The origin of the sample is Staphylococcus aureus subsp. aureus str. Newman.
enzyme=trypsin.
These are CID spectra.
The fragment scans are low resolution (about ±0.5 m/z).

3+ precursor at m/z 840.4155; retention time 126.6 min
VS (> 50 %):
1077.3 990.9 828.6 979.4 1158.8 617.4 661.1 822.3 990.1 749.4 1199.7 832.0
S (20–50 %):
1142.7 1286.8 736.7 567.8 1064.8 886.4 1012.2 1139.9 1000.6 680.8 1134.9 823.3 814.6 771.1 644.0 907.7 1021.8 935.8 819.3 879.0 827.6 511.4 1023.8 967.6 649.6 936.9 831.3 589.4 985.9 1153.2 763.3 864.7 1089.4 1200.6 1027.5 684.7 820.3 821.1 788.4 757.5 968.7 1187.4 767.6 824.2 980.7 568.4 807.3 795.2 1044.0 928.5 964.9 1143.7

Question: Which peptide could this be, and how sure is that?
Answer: MLNHAMPILLVSGYDDPLGDYGK (firm)

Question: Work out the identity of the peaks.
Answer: 1077.3 is b20^2; 828.6 is b15^2; 979.4 is y9; 1158.8 is b21^2; 617.4 is b11^2; 661.1 is b12^2; 749.4 is y7; 1199.7 is y11; 1142.7 is y10; 1286.8 is y12; 886.4 is b16^2; 1134.9 is b10; 771.1 is b14^2; 644.0 is y12^2; 1021.8 is b9; 511.4 is b9^2; 864.7 is y8; 1200.6 is y11 iso1; 684.7 is y13-H2O^2; 1187.4 is b22^2; 1143.7 is y10 iso1

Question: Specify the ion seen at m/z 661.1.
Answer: m/z 661.1 is identified as b12^2, representing the first 12 residues (MLNHAMPILLVS), charge 2+.

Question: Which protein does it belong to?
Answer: Hydrolase (NWMN_1210, A0A0H3KG67), residues 230 to 252.

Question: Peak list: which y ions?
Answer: y7, y8, y9, y10, y11 and y12.

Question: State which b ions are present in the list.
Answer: b9, b10, b11, b12, b14, b15, b16, b20, b21 and b22.